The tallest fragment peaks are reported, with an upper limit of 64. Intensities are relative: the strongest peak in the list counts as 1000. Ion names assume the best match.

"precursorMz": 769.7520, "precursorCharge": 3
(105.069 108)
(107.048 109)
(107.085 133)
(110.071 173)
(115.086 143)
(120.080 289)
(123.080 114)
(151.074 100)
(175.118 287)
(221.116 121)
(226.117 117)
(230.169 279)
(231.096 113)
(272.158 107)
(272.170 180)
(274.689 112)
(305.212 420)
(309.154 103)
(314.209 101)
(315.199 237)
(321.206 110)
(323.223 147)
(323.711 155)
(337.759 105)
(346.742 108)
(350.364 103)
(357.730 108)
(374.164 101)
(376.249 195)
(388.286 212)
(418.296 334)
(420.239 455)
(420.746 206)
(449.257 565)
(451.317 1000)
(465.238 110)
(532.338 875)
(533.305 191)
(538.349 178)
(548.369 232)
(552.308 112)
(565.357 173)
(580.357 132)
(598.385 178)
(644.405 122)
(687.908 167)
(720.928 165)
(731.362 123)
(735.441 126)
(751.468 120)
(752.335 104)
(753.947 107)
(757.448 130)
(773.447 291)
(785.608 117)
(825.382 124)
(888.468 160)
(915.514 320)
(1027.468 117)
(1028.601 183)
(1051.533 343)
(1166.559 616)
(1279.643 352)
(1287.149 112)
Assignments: 532.338 b2, 1166.559 y10, 305.212 cleaved tag, 1279.643 y11, 1051.533 y9, 418.296 b1, 915.514 b6, 773.447 y7, 175.118 y1, 1028.601 b7, 888.468 y8, 757.448 b4, 644.405 y6, 272.158 internal-TGL
Peptide call: [TMTpro]-LNPQTGLIDYDQ[Deamidated]LALTAR, probability 0.99
Modified residues: a TMTpro tag on the N-terminus and deamidation on Q12
Calculated monoisotopic mass: 2306.2443 Da
Explained intensity: 34%
Observed mass: 2306.234 Da
Order not shown by the fragments: P3-Q4, T5-G6, L13-A17

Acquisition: Experimental condition: fraction: 7. Digest: trypsin. The experiment used HCD for fragmentation.